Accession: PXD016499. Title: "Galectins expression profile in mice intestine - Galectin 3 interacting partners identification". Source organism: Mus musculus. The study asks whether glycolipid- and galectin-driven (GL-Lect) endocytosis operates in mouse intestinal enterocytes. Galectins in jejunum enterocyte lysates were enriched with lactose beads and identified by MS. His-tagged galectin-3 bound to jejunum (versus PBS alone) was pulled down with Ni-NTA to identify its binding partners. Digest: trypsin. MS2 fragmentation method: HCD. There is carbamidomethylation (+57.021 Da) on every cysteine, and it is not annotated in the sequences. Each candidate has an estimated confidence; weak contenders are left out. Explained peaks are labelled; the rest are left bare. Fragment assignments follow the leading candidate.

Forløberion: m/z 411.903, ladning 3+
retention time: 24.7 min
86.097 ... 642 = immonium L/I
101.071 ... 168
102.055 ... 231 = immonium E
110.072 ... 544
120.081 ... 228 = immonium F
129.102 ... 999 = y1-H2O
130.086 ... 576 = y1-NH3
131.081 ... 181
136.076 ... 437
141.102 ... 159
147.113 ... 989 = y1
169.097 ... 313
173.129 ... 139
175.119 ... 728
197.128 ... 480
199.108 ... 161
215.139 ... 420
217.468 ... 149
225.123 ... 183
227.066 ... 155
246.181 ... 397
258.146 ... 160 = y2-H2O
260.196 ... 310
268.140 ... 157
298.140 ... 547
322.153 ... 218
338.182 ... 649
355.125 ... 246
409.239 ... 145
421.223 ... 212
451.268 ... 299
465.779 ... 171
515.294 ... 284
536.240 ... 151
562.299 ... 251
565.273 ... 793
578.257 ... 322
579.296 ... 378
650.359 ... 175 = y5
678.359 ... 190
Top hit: RIGKENFIEK (0.60)
Neutral mass: 1232.687 Da